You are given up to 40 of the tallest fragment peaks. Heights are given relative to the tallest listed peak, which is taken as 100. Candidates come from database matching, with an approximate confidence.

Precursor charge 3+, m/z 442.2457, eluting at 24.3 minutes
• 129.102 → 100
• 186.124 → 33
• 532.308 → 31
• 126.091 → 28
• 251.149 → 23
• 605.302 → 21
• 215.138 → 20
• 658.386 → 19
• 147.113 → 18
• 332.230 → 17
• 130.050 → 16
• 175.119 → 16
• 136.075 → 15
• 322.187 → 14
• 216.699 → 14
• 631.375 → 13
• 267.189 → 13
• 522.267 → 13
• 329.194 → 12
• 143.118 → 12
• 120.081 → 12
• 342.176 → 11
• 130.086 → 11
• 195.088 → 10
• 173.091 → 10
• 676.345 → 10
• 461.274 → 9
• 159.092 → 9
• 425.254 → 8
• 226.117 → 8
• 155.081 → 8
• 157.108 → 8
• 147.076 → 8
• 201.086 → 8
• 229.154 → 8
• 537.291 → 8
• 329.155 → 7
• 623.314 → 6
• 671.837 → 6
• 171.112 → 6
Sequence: LHAEATAVAEGKK (confidence 99%)
Calculated mass: 1323.7147 Da; Mass error: +0.5 ppm; Backbone bonds with an ion: 10 of 12; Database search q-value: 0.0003; Order taken from the database: L1-H2, G11-K12
Annotated peaks: 129.102 is y1-H2O, 532.308 is y5, 251.149 is b2, 605.302 is b6-H2O, 147.113 is y1, 332.230 is y3, 322.187 is b3, 631.375 is y6, 522.267 is b5, 130.086 is y1-NH3, 676.345 is b7-H2O, 461.274 is y4, 226.117 is b4^2+, 623.314 is b6

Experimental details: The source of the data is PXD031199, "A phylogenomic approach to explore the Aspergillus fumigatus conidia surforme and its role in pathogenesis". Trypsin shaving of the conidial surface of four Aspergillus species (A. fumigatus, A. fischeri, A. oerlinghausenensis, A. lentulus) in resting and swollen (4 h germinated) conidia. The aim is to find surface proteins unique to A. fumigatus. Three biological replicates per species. The sample: material: conidial surface peptides (trypsin shaving); medium: potato dextrose agar. The digesting enzyme was trypsin. Instrument for these spectra: Q Exactive HF.